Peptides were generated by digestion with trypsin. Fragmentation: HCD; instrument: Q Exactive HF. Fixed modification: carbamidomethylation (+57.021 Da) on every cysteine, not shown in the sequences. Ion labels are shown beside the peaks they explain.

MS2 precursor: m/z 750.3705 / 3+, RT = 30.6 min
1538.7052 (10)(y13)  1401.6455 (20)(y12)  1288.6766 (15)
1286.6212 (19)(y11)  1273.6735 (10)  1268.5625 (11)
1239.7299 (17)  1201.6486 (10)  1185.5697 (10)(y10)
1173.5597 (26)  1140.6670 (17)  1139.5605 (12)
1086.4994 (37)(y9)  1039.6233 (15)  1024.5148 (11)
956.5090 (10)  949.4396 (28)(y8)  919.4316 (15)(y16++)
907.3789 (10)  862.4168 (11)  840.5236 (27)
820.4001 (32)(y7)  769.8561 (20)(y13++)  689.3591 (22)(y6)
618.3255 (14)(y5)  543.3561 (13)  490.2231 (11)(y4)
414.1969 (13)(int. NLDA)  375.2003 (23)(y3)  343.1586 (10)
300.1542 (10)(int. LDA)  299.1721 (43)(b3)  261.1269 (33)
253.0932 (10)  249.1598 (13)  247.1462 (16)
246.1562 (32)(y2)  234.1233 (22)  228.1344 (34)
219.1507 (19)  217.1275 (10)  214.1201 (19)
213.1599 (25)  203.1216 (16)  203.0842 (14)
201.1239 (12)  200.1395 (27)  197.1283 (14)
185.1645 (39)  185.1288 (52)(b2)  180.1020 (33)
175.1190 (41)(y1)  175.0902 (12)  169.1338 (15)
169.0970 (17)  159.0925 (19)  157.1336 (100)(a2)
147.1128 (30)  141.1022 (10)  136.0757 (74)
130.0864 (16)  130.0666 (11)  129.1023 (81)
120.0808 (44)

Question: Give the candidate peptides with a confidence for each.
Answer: ALNLDAIHDTVHEMAKDEAR, probability 0.99

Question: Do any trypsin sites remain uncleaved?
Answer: n = 1; after K16.

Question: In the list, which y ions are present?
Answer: y1, y2, y3, y4, y5, y6, y7, y8, y9, y10, y11, y12, y13 and y16.